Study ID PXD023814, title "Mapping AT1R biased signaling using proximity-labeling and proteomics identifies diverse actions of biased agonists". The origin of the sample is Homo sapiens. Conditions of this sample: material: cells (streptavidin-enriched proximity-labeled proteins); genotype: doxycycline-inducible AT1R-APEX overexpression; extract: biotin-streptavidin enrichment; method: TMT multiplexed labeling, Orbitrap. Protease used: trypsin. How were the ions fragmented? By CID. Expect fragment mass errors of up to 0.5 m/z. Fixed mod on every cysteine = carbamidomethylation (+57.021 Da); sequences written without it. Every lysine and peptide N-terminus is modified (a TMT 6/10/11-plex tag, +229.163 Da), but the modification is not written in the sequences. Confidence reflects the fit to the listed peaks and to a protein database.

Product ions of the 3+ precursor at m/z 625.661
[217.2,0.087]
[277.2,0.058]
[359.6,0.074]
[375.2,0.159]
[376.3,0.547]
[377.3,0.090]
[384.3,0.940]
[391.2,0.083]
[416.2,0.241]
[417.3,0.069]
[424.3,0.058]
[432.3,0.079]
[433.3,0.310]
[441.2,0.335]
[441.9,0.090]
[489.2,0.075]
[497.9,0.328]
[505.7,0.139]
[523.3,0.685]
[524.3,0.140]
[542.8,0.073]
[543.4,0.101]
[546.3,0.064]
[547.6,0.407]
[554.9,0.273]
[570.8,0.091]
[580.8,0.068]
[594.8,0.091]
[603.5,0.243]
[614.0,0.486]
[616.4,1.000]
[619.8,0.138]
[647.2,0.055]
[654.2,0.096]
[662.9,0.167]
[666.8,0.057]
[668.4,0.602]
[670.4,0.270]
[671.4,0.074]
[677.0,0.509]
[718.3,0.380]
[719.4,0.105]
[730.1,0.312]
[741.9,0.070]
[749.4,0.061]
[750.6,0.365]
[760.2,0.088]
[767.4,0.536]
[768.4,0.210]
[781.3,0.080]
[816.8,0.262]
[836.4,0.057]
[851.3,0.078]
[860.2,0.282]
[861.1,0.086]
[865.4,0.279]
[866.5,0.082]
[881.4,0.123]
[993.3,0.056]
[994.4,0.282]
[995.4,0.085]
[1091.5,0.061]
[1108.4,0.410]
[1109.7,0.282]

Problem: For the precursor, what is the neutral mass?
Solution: That works out to 1873.961 Da: (m/z − 1.00728) × 3.

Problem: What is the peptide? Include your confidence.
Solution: STDNAFENPFFK (prob. 99%)

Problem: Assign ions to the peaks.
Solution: 384.3 -> y4²⁺, 523.3 -> y2, 376.3 -> y1, 767.4 -> y4, 677.0 -> b10²⁺, 1108.4 -> b8, 718.3 -> b5, 750.6 -> b11²⁺, 441.2 -> y5²⁺, 497.9 -> b7²⁺, 433.3 -> b6²⁺, 994.4 -> b7, 865.4 -> b6, 554.9 -> b8²⁺, 670.4 -> y3, 603.5 -> b9²⁺, 768.4 -> y4 iso1, 662.9 -> y9-H2O²⁺, 524.3 -> y2 iso1, 505.7 -> y6²⁺, 619.8 -> p-H2O³⁺, 881.4 -> y5, 719.4 -> b5 iso1, 377.3 -> y1 iso1, 995.4 -> b7 iso1, 866.5 -> b6 iso1, 671.4 -> y3 iso1, 359.6 -> b5²⁺, 749.4 -> y4-H2O, 1091.5 -> b8-NH3, 424.3 -> b6-H2O²⁺, 647.2 -> b4

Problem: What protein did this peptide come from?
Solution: Disabled homolog 2 (DAB2, P98082), residues 729 to 740.

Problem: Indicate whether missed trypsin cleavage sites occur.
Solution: None were missed.

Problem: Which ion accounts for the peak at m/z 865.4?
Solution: You are looking at b6 at m/z 865.4, which corresponds to the first 6 residues (STDNAF), charge 1+.